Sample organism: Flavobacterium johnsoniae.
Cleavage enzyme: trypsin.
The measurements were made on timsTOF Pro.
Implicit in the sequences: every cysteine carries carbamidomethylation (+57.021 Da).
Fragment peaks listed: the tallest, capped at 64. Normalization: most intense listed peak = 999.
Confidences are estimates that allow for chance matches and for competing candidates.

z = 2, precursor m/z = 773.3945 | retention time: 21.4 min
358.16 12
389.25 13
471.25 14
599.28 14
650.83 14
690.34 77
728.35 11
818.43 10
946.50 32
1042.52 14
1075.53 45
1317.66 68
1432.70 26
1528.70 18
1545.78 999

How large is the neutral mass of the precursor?
Using (m/z − 1.00728) × 2, the mass is 1544.774 Da.

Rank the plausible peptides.
IDELEQKGEDITR
Probability correct: 99%

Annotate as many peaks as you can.
358.16,b3
389.25,y3
471.25,b4
650.83,y11-NH3++
690.34,y6
728.35,b6
818.43,y7
946.50,y8
1042.52,b9
1075.53,y9
1317.66,y11
1432.70,y12
1545.78,p

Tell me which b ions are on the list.
b3, b4, b6 and b9.

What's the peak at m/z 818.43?
Identity of m/z 818.43: y7 - the last 7 residues (KGEDITR), charge 1+.

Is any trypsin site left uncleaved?
Missed sites: 1, after K7.

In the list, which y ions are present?
y3, y6, y7, y8, y9, y11 and y12.